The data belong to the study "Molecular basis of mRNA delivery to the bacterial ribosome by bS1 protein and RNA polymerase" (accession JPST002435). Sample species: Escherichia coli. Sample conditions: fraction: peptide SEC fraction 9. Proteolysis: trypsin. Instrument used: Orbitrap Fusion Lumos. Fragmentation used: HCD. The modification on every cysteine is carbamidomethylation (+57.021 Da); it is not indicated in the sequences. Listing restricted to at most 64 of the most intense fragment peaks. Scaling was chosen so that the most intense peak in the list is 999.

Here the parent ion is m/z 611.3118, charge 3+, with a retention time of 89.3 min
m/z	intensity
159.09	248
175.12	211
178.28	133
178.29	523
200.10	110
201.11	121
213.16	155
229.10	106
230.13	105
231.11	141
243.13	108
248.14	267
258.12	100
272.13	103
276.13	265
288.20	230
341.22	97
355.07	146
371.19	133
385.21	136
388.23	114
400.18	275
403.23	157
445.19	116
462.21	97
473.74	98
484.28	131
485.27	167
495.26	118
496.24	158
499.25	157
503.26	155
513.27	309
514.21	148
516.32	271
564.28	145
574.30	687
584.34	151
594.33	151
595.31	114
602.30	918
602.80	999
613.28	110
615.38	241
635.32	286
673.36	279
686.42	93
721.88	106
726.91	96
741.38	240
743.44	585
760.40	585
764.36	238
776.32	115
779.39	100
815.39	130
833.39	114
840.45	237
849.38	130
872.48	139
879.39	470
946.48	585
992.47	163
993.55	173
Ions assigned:
175.12  y1 +R
288.20  y2 +L
564.28  y4 +EM[+15.9949]
635.32  y5 +A
764.36  y6 +E
879.39  y7 +D
992.47  y8 +I
200.10  b2 +AQ
499.25  b5 +ELG
741.38  b7 +IE
840.45  b8 +V
815.39  y7-CH4SO
594.33  b6-H2O
595.31  b6-NH3
Suggested sequence: AQELGIEVIDEAEM[+15.9949]LR
ID confidence: 0.99
PTMs: oxidation on M14
Molecular formula: C77H130N20O29S
Theoretical neutral mass: 1830.9033 Da
Precursor mass error: +5.6 ppm
Cleavages seen: 10 of 15
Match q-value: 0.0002
Protein: DNA ligase (ligA, Q8XBL5)
Protein positions: 652-667
Order not shown by the fragments: A1-Q2, E3-G5, I6-E7, E13-M14